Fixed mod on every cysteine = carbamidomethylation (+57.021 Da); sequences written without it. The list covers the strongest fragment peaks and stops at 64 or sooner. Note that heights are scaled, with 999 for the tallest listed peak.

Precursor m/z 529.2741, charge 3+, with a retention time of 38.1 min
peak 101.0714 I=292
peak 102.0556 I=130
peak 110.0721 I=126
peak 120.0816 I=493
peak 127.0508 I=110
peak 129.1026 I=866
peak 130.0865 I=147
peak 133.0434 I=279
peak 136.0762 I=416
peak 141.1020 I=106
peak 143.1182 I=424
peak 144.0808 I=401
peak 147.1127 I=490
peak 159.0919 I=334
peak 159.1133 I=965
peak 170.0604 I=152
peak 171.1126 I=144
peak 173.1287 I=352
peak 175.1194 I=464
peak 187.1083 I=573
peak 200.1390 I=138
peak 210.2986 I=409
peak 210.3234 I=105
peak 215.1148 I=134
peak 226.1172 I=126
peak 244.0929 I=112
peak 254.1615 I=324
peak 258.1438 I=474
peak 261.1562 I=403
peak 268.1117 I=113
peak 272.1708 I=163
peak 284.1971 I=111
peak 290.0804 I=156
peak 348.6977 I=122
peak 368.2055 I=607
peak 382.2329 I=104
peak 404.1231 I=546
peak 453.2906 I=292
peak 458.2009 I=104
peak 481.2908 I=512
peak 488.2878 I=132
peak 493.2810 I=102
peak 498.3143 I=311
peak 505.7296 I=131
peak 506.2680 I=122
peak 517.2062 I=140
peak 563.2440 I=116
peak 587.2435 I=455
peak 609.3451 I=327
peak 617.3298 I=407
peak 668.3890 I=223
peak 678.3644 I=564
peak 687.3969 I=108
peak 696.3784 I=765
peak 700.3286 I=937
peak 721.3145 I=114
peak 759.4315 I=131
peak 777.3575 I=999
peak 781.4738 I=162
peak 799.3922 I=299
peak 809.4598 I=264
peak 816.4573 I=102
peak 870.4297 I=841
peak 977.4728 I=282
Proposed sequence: RPNIQSICENINK
Posterior probability: 99%
Cleavages seen: 10 of 12
From protein: Exported metalloendopeptidase (CD630_06950, Q189N8)
Position in protein: 50-62
Organism: Clostridioides difficile
Neutral mass: 1584.800 Da
Annotated peaks: 101.0714 is immonium Q | 102.0556 is immonium E | 129.1026 is y_1-H2O | 130.0865 is y_1-NH3 | 133.0434 is immonium C(cam) | 147.1127 is y_1 | 254.1615 is b_2 | 261.1562 is y_2 | 348.6977 is b_6^2 | 368.2055 is b_3 | 404.1231 is internal CEN | 453.2906 is a_4 | 481.2908 is b_4 | 488.2878 is y_4 | 517.2062 is internal ICEN | 609.3451 is b_5 | 617.3298 is y_5 | 668.3890 is a_6 | 678.3644 is b_6-H2O | 696.3784 is b_6 | 777.3575 is y_6 | 781.4738 is a_7 | 809.4598 is b_7 | 977.4728 is y_8

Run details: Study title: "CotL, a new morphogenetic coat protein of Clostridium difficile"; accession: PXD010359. The sample comes from Clostridioides difficile 630. Sample details: strain: 630; material: spores; extract: total spore proteins, urea 8 M. The proteins had been digested by trypsin. The instrument was Q Exactive HF, and the fragmentation method was HCD.